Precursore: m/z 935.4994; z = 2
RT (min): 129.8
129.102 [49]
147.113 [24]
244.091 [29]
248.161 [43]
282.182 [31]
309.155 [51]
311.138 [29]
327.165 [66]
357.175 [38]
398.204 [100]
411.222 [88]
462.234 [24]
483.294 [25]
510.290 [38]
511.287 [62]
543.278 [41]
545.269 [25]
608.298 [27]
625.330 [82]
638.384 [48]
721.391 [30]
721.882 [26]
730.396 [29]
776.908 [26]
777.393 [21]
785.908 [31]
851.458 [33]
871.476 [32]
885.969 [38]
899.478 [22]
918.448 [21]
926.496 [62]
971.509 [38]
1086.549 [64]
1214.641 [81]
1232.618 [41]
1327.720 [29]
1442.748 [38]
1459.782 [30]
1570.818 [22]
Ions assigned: y1 +K 147.113 | y2 +T 248.161 | y3 +Y 411.222 | y4 +V 510.290 | y5 +K 638.384 | y8 +FAD 971.509 | y9 +D 1086.549 | y10 +K 1214.641 | y11 +I 1327.720 | y12 +D 1442.748 | y12^2+ 721.882 | y13 +Q 1570.818 | y13^2+ 785.908 | y15^2+ +SL 885.969 | b5 543.278 | b8 +IKD 899.478 | b11 +FAD 1232.618 | b13 +KV 1459.782 | b13^2+ 730.396 | y1-H2O 129.102 | y13-H2O^2+ 776.908 | y13-NH3^2+ 777.393 | b3-H2O 282.182 | b11-NH3^2+ 608.298 | b13-H2O^2+ 721.391 | parent-H2O^2+ 926.496 | QD internal 244.091 | LQD internal 357.175 | KDFA internal 462.234
Suggested sequence: VSLQDIKDFADKVYTK
P(correct): 0.99
Molecular formula: C85H136N20O27
Error: -2.2 ppm
Cleavages seen: 12 of 15
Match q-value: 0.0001
Protein's organism: Saccharomyces cerevisiae
Precursor neutral mass: 1868.984 Da

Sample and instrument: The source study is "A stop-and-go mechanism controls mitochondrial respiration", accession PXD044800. Taxonomy: Saccharomyces cerevisiae. Conditions of this sample: material: mitochondria. The protease here was trypsin. Instrument for these spectra: Orbitrap Exploris 480.